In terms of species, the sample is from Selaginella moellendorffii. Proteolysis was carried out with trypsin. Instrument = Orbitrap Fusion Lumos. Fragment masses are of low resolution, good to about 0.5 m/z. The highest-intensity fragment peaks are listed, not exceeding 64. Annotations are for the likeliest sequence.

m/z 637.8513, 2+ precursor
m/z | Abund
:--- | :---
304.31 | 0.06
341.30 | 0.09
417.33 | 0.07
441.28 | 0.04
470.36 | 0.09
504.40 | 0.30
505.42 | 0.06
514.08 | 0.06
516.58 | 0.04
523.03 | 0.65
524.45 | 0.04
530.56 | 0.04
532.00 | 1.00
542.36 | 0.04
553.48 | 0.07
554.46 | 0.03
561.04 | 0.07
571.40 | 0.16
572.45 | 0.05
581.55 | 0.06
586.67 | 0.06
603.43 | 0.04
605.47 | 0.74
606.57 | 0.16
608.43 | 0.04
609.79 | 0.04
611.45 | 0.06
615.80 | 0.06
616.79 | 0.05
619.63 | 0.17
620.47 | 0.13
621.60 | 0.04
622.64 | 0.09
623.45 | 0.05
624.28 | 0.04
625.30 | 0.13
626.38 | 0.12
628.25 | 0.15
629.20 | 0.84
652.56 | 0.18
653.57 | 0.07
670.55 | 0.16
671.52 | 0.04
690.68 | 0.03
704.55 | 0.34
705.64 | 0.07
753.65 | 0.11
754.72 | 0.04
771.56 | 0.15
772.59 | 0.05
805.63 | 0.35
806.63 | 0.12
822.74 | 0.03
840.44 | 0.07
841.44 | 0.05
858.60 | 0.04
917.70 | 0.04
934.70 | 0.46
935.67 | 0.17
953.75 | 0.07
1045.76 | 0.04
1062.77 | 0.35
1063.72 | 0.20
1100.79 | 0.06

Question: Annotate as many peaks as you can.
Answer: 304.31 is y2, 341.30 is b3, 417.33 is y3, 470.36 is b4, 504.40 is y4, 505.42 is y4 isotope, 523.03 is y9-H2O++, 532.00 is y9++, 553.48 is b5-H2O, 571.40 is b5, 572.45 is b5 isotope, 581.55 is y10++, 605.47 is y5, 606.57 is y5 isotope, 629.20 is parent-H2O++, 652.56 is b6-H2O, 670.55 is b6, 671.52 is b6 isotope, 704.55 is y6, 705.64 is y6 isotope, 753.65 is b7-H2O, 754.72 is b7-H2O isotope, 771.56 is b7, 772.59 is b7 isotope, 805.63 is y7, 806.63 is y7 isotope, 858.60 is b8, 934.70 is y8, 935.67 is y8 isotope, 953.75 is b9-H2O, 1062.77 is y9, 1063.72 is y9 isotope, 1100.79 is b10

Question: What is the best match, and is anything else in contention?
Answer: LVQETVTSIER, probability 99%

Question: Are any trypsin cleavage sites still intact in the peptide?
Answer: Missed cleavages: none.